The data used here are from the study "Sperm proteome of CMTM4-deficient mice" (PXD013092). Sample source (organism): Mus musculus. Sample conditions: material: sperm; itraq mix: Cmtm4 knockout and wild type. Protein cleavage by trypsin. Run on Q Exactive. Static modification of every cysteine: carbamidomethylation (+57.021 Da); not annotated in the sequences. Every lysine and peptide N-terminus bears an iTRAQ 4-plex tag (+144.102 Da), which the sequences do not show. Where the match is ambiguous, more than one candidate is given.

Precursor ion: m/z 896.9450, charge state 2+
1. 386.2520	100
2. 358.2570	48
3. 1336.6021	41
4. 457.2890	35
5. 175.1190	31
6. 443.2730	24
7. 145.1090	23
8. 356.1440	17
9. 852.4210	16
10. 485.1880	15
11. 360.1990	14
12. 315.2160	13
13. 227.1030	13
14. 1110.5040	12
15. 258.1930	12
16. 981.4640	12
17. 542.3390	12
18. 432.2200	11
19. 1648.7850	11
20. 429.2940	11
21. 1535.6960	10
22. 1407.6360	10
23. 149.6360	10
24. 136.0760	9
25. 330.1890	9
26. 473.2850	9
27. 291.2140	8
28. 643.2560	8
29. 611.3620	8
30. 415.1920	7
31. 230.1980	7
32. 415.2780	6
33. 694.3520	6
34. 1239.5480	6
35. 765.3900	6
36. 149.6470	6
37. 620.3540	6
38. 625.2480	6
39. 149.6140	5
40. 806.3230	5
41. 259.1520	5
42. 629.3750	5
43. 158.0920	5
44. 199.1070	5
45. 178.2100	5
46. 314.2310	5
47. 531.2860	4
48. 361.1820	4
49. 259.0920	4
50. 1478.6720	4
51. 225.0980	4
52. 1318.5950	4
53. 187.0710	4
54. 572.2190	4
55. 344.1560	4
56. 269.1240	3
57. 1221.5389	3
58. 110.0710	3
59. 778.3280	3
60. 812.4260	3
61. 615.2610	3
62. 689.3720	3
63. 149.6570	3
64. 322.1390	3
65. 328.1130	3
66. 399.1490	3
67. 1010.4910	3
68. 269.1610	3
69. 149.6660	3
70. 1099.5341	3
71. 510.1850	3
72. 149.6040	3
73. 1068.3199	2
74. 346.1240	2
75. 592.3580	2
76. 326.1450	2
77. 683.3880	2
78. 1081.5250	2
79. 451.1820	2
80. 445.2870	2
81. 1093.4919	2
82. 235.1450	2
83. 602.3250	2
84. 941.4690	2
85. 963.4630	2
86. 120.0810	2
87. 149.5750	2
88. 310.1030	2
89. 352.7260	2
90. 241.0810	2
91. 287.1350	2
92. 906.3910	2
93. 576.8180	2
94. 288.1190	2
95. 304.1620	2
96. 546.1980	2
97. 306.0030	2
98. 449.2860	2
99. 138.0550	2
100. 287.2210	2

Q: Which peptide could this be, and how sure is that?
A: LGAAPEEESAYVAGER
Confidence: 0.99

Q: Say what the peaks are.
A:
- 175.1190: y1+
- 304.1620: y2+
- 361.1820: y3+
- 432.2200: y4+
- 531.2860: y5+
- 694.3520: y6+
- 765.3900: y7+
- 852.4210: y8+
- 981.4640: y9+
- 1110.5040: y10+
- 1239.5480: y11+
- 1336.6021: y12+
- 1407.6360: y13+
- 1478.6720: y14+
- 1535.6960: y15+
- 258.1930: b1+
- 315.2160: b2+
- 386.2520: b3+
- 457.2890: b4+
- 683.3880: b6+
- 812.4260: b7+
- 941.4690: b8+
- 1099.5341: b10+
- 158.0920: y1-NH3+
- 287.1350: y2-NH3+
- 344.1560: y3-NH3+
- 415.1920: y4-NH3+
- 1221.5389: y11-H2O+
- 1318.5950: y12-H2O+
- 1010.4910: b9-H2O+
- 1081.5250: b10-H2O+
- 230.1980: a1+
- 287.2210: a2+
- 358.2570: a3+
- 429.2940: a4+
- 187.0710: int GE
- 199.1070: int PE-CO
- 227.1030: int PE
- 241.0810: int EE-H2O
- 259.0920: int EE
- 288.1190: int ESA
- 322.1390: int SAY
- 328.1130: int EES-H2O
- 346.1240: int EES
- 356.1440: int PEE
- 451.1820: int ESAY
- 485.1880: int PEEE
- 572.2190: int PEEES
- 643.2560: int PEEESA
- 136.0760: imm(Y)
- 145.1090: intact tag

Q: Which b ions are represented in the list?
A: b1, b2, b3, b4, b6, b7, b8 and b10.

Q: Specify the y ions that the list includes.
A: y1, y2, y3, y4, y5, y6, y7, y8, y9, y10, y11, y12, y13, y14 and y15.

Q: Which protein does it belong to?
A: NSFL1 cofactor p47 (Nsfl1c, Q9CZ44), residues 157 to 172.